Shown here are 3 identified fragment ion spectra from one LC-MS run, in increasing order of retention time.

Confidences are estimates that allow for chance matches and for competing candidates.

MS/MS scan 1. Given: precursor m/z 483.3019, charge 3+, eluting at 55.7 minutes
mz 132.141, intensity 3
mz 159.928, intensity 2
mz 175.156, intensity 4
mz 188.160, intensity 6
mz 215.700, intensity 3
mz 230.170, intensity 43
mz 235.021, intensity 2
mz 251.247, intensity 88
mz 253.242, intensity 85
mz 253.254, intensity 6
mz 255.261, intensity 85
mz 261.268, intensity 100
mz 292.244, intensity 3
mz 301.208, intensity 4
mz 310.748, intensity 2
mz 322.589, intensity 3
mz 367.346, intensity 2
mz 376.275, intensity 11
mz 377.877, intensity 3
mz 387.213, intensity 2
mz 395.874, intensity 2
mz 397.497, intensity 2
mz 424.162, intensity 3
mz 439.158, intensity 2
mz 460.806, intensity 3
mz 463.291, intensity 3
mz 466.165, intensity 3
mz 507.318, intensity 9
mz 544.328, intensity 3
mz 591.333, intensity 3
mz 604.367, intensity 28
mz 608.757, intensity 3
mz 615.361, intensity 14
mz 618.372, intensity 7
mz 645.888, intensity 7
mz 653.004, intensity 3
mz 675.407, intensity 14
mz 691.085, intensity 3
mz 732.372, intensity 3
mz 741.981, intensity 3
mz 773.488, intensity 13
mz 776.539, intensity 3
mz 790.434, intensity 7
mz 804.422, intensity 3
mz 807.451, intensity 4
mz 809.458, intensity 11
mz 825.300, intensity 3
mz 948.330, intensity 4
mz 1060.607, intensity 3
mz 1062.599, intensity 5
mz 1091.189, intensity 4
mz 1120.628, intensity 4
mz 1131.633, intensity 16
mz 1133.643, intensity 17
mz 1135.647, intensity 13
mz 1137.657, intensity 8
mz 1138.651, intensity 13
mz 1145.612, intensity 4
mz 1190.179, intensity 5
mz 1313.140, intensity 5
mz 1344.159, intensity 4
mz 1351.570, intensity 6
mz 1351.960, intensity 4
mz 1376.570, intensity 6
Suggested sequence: [+229.1629]-AK[+229.1629]DAPMK[+229.1629] (90%)
Identified fragments:
mz 132.141, intensity 3, assignment ?
mz 159.928, intensity 2, assignment ?
mz 175.156, intensity 4, assignment ?
mz 188.160, intensity 6, assignment ?
mz 215.700, intensity 3, assignment ?
mz 230.170, intensity 43, assignment cleaved tag
mz 235.021, intensity 2, assignment ?
mz 251.247, intensity 88, assignment ?
mz 253.242, intensity 85, assignment ?
mz 253.254, intensity 6, assignment ?
mz 255.261, intensity 85, assignment ?
mz 261.268, intensity 100, assignment ?
mz 292.244, intensity 3, assignment ?
mz 301.208, intensity 4, assignment b1
mz 310.748, intensity 2, assignment ?
mz 322.589, intensity 3, assignment ?
mz 367.346, intensity 2, assignment ?
mz 376.275, intensity 11, assignment y1
mz 377.877, intensity 3, assignment ?
mz 387.213, intensity 2, assignment ?
mz 395.874, intensity 2, assignment ?
mz 397.497, intensity 2, assignment ?
mz 424.162, intensity 3, assignment ?
mz 439.158, intensity 2, assignment ?
mz 460.806, intensity 3, assignment ?
mz 463.291, intensity 3, assignment ?
mz 466.165, intensity 3, assignment ?
mz 507.318, intensity 9, assignment y2
mz 544.328, intensity 3, assignment ?
mz 591.333, intensity 3, assignment ?
mz 604.367, intensity 28, assignment y3
mz 608.757, intensity 3, assignment ?
mz 615.361, intensity 14, assignment ?
mz 618.372, intensity 7, assignment ?
mz 645.888, intensity 7, assignment ?
mz 653.004, intensity 3, assignment ?
mz 675.407, intensity 14, assignment y4
mz 691.085, intensity 3, assignment ?
mz 732.372, intensity 3, assignment ?
mz 741.981, intensity 3, assignment ?
mz 773.488, intensity 13, assignment b3
mz 776.539, intensity 3, assignment ?
mz 790.434, intensity 7, assignment y5
mz 804.422, intensity 3, assignment ?
mz 807.451, intensity 4, assignment ?
mz 809.458, intensity 11, assignment ?
mz 825.300, intensity 3, assignment ?
mz 948.330, intensity 4, assignment ?
mz 1060.607, intensity 3, assignment ?
mz 1062.599, intensity 5, assignment ?
mz 1091.189, intensity 4, assignment ?
mz 1120.628, intensity 4, assignment ?
mz 1131.633, intensity 16, assignment ?
mz 1133.643, intensity 17, assignment ?
mz 1135.647, intensity 13, assignment ?
mz 1137.657, intensity 8, assignment ?
mz 1138.651, intensity 13, assignment ?
mz 1145.612, intensity 4, assignment ?
mz 1190.179, intensity 5, assignment ?
mz 1313.140, intensity 5, assignment ?
mz 1344.159, intensity 4, assignment ?
mz 1351.570, intensity 6, assignment ?
mz 1351.960, intensity 4, assignment ?
mz 1376.570, intensity 6, assignment ?

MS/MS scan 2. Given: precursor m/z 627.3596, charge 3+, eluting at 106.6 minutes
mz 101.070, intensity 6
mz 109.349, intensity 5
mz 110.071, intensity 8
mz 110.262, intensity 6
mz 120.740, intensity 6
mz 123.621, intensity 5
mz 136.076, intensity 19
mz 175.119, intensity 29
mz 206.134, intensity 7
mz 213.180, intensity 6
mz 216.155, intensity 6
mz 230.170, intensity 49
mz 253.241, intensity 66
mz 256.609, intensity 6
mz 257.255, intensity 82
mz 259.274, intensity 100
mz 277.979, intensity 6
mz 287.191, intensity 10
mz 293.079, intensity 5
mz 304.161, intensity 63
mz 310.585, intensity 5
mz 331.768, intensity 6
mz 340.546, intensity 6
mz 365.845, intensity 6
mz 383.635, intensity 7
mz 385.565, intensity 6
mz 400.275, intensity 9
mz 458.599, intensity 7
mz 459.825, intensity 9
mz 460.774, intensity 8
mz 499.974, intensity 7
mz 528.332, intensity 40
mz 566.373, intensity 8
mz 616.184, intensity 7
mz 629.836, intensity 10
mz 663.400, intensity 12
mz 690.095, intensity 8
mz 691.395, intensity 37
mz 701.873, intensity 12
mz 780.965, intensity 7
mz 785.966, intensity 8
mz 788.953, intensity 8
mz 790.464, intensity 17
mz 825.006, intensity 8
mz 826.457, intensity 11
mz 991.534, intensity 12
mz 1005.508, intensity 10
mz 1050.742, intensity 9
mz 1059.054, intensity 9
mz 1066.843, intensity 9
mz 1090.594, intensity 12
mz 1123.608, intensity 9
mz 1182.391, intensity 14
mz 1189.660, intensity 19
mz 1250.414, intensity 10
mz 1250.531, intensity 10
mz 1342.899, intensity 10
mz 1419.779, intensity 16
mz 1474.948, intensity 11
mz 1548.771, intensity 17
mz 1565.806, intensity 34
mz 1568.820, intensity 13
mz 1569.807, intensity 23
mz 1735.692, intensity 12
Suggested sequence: [+229.1629]-GLQYVNSLK[+229.1629]DER (99%)
Identified fragments:
mz 101.070, intensity 6, assignment Q immonium
mz 109.349, intensity 5, assignment ?
mz 110.071, intensity 8, assignment ?
mz 110.262, intensity 6, assignment ?
mz 120.740, intensity 6, assignment ?
mz 123.621, intensity 5, assignment ?
mz 136.076, intensity 19, assignment Y immonium
mz 175.119, intensity 29, assignment y1
mz 206.134, intensity 7, assignment ?
mz 213.180, intensity 6, assignment ?
mz 216.155, intensity 6, assignment ?
mz 230.170, intensity 49, assignment cleaved tag
mz 253.241, intensity 66, assignment ?
mz 256.609, intensity 6, assignment ?
mz 257.255, intensity 82, assignment ?
mz 259.274, intensity 100, assignment ?
mz 277.979, intensity 6, assignment ?
mz 287.191, intensity 10, assignment b1
mz 293.079, intensity 5, assignment ?
mz 304.161, intensity 63, assignment y2
mz 310.585, intensity 5, assignment ?
mz 331.768, intensity 6, assignment ?
mz 340.546, intensity 6, assignment ?
mz 365.845, intensity 6, assignment ?
mz 383.635, intensity 7, assignment ?
mz 385.565, intensity 6, assignment ?
mz 400.275, intensity 9, assignment b2
mz 458.599, intensity 7, assignment ?
mz 459.825, intensity 9, assignment ?
mz 460.774, intensity 8, assignment ?
mz 499.974, intensity 7, assignment ?
mz 528.332, intensity 40, assignment b3
mz 566.373, intensity 8, assignment ?
mz 616.184, intensity 7, assignment ?
mz 629.836, intensity 10, assignment ?
mz 663.400, intensity 12, assignment a4
mz 690.095, intensity 8, assignment ?
mz 691.395, intensity 37, assignment b4
mz 701.873, intensity 12, assignment ?
mz 780.965, intensity 7, assignment ?
mz 785.966, intensity 8, assignment ?
mz 788.953, intensity 8, assignment b10++
mz 790.464, intensity 17, assignment b5
mz 825.006, intensity 8, assignment ?
mz 826.457, intensity 11, assignment ?
mz 991.534, intensity 12, assignment b7
mz 1005.508, intensity 10, assignment ?
mz 1050.742, intensity 9, assignment ?
mz 1059.054, intensity 9, assignment ?
mz 1066.843, intensity 9, assignment ?
mz 1090.594, intensity 12, assignment y7
mz 1123.608, intensity 9, assignment ?
mz 1182.391, intensity 14, assignment ?
mz 1189.660, intensity 19, assignment y8
mz 1250.414, intensity 10, assignment ?
mz 1250.531, intensity 10, assignment ?
mz 1342.899, intensity 10, assignment ?
mz 1419.779, intensity 16, assignment ?
mz 1474.948, intensity 11, assignment ?
mz 1548.771, intensity 17, assignment ?
mz 1565.806, intensity 34, assignment ?
mz 1568.820, intensity 13, assignment ?
mz 1569.807, intensity 23, assignment ?
mz 1735.692, intensity 12, assignment ?

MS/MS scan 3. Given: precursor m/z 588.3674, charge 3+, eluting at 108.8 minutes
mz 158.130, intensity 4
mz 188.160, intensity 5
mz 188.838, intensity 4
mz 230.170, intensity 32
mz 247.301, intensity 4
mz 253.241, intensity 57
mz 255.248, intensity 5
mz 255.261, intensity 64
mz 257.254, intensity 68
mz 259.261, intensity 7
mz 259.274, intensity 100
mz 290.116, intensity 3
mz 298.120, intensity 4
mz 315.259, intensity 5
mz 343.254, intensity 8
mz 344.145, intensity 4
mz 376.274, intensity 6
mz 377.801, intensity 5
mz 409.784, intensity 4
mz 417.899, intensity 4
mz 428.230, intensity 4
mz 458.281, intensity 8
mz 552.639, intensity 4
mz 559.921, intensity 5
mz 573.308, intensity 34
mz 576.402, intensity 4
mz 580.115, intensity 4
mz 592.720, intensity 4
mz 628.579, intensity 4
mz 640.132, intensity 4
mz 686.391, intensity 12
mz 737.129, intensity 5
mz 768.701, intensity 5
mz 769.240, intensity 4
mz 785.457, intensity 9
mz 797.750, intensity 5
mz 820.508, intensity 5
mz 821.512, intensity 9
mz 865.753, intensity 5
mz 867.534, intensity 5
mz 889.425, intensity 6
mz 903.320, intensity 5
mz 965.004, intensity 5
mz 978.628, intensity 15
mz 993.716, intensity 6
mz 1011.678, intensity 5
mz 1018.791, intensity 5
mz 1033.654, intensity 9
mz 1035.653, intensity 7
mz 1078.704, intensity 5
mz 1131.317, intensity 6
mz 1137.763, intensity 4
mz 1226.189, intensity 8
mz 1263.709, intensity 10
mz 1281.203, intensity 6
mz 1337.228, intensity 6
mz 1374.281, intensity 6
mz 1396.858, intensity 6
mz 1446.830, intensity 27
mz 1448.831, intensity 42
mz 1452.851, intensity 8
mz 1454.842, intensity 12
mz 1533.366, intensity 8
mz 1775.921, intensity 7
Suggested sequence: [+229.1629]-IDDIVSGTK[+229.1629]K[+229.1629] (90%)
Identified fragments:
mz 158.130, intensity 4, assignment ?
mz 188.160, intensity 5, assignment ?
mz 188.838, intensity 4, assignment ?
mz 230.170, intensity 32, assignment cleaved tag
mz 247.301, intensity 4, assignment ?
mz 253.241, intensity 57, assignment ?
mz 255.248, intensity 5, assignment ?
mz 255.261, intensity 64, assignment ?
mz 257.254, intensity 68, assignment ?
mz 259.261, intensity 7, assignment ?
mz 259.274, intensity 100, assignment ?
mz 290.116, intensity 3, assignment ?
mz 298.120, intensity 4, assignment ?
mz 315.259, intensity 5, assignment a1
mz 343.254, intensity 8, assignment b1
mz 344.145, intensity 4, assignment ?
mz 376.274, intensity 6, assignment y1
mz 377.801, intensity 5, assignment ?
mz 409.784, intensity 4, assignment ?
mz 417.899, intensity 4, assignment ?
mz 428.230, intensity 4, assignment ?
mz 458.281, intensity 8, assignment b2
mz 552.639, intensity 4, assignment ?
mz 559.921, intensity 5, assignment ?
mz 573.308, intensity 34, assignment b3
mz 576.402, intensity 4, assignment ?
mz 580.115, intensity 4, assignment ?
mz 592.720, intensity 4, assignment ?
mz 628.579, intensity 4, assignment ?
mz 640.132, intensity 4, assignment ?
mz 686.391, intensity 12, assignment b4
mz 737.129, intensity 5, assignment ?
mz 768.701, intensity 5, assignment ?
mz 769.240, intensity 4, assignment ?
mz 785.457, intensity 9, assignment b5
mz 797.750, intensity 5, assignment ?
mz 820.508, intensity 5, assignment ?
mz 821.512, intensity 9, assignment ?
mz 865.753, intensity 5, assignment ?
mz 867.534, intensity 5, assignment ?
mz 889.425, intensity 6, assignment ?
mz 903.320, intensity 5, assignment ?
mz 965.004, intensity 5, assignment ?
mz 978.628, intensity 15, assignment y5
mz 993.716, intensity 6, assignment ?
mz 1011.678, intensity 5, assignment ?
mz 1018.791, intensity 5, assignment ?
mz 1033.654, intensity 9, assignment ?
mz 1035.653, intensity 7, assignment ?
mz 1078.704, intensity 5, assignment ?
mz 1131.317, intensity 6, assignment ?
mz 1137.763, intensity 4, assignment ?
mz 1226.189, intensity 8, assignment ?
mz 1263.709, intensity 10, assignment ?
mz 1281.203, intensity 6, assignment ?
mz 1337.228, intensity 6, assignment ?
mz 1374.281, intensity 6, assignment ?
mz 1396.858, intensity 6, assignment ?
mz 1446.830, intensity 27, assignment ?
mz 1448.831, intensity 42, assignment ?
mz 1452.851, intensity 8, assignment ?
mz 1454.842, intensity 12, assignment ?
mz 1533.366, intensity 8, assignment ?
mz 1775.921, intensity 7, assignment ?

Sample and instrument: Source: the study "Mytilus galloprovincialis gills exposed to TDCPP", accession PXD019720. Species of origin: Mytilus galloprovincialis. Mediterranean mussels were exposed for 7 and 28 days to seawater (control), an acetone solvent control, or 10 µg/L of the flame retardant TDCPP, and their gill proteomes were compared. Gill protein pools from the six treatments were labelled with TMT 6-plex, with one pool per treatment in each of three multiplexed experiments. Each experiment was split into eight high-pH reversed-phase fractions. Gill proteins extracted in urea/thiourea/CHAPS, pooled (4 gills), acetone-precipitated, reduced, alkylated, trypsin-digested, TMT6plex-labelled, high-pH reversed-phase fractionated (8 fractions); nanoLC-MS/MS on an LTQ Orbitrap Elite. Conditions of this sample: run type: fraction series; material: gills; mixed conditions: control, solvent control (acetone) and TDCPP 10 µg/L at 7 and 28 days; extract: high pH reversed-phase peptide fraction; fraction: fraction 6. For digestion, trypsin was used. Instrument: LTQ Orbitrap Elite.